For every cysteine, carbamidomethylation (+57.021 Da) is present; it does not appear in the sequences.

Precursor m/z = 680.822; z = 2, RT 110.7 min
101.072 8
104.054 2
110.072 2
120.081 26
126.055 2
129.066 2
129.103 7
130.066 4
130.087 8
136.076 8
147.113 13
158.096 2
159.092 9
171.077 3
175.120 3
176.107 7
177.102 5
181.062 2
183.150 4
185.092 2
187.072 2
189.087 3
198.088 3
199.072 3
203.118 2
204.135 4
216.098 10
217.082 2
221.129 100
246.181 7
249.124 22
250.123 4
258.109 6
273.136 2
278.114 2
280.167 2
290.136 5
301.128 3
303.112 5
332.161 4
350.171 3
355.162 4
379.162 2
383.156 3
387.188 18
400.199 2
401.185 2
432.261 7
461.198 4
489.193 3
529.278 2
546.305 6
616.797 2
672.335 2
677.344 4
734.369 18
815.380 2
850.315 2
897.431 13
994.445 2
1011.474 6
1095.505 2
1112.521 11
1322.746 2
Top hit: TFTNYGMNWVK
Estimated confidence: 0.99
Alternative assignments: none found
Elemental formula: C63H89N15O17S
Intensity explained: 72%
Observed mass: 1359.629 Da
Peptide ends: one end was not made by the enzyme
Order taken from the database: T1-F2
Peak labels:
m/z 104.054: immonium M
m/z 120.081: immonium F
m/z 129.103: y1-H2O
m/z 130.087: y1-NH3
m/z 136.076: immonium Y
m/z 147.113: y1
m/z 159.092: immonium W
m/z 198.088: TN-H2O internal
m/z 216.098: TN internal
m/z 221.129: a2
m/z 246.181: y2
m/z 249.124: b2
m/z 273.136: NW-CO internal
m/z 278.114: NY internal
m/z 301.128: NW internal
m/z 303.112: GMN internal
m/z 332.161: b3-H2O
m/z 350.171: b3
m/z 379.162: TNY internal
m/z 400.199: NWV internal
m/z 432.261: y3
m/z 489.193: GMNW internal
m/z 529.278: y4-NH3
m/z 546.305: y4
m/z 677.344: y5
m/z 734.369: y6
m/z 897.431: y7
m/z 994.445: y8-NH3
m/z 1011.474: y8
m/z 1095.505: y9-NH3
m/z 1112.521: y9

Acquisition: The digesting enzyme was trypsin. Instrument: Q Exactive HF (fragmentation by HCD).